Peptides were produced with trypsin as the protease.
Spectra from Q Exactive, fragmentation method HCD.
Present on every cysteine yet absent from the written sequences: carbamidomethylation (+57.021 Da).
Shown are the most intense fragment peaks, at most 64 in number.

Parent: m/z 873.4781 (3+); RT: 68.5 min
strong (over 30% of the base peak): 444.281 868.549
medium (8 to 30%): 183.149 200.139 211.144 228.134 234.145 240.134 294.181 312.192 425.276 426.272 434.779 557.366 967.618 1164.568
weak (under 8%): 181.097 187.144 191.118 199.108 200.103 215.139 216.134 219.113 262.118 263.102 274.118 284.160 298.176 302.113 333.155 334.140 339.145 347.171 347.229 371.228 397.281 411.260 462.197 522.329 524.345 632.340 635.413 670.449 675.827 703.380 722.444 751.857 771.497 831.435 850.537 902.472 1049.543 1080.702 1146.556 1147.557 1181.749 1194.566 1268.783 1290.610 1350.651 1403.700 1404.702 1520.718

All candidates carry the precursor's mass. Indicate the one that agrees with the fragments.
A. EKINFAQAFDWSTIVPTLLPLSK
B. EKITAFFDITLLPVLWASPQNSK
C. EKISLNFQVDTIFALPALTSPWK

Answer: A, EKINFAQAFDWSTIVPTLLPLSK.

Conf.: 99%
Interpreted peaks:
int. PT-18: 181.097
int. LP-28: 183.149
int. TI-28: 187.144
int. FA-28: 191.118
int. PT: 199.108
int. AQ: 200.103
int. IN-28: 200.139
int. LP: 211.144
int. TI: 215.139
y2-18: 216.134
int. FA: 219.113
int. IN: 228.134
y2: 234.145
b2-18: 240.134
int. NF: 262.118
int. FD: 263.102
int. WS: 274.118
int. PTL-18: 294.181
int. VPT: 298.176
int. DW: 302.113
int. PTL: 312.192
int. NFA: 333.155
int. AFD: 334.140
int. FAQ: 347.171
y3: 347.229
b3: 371.228
int. TIVP: 411.260
int. PTLL: 425.276
y4-18: 426.272
y8^2: 434.779
y4: 444.281
int. QAFD: 462.197
int. PTLLP: 522.329
y5: 557.366
b5: 632.340
int. PTLLPL: 635.413
y6: 670.449
b11^2: 675.827
b6: 703.380
y7: 771.497
b7: 831.435
y8-18: 850.537
y8: 868.549
b8: 902.472
y9: 967.618
b9: 1049.543
y10: 1080.702
b10-18: 1146.556
b10-18 iso1: 1147.557
b10: 1164.568
y11: 1181.749
y12: 1268.783
b11: 1350.651
b13-18: 1520.718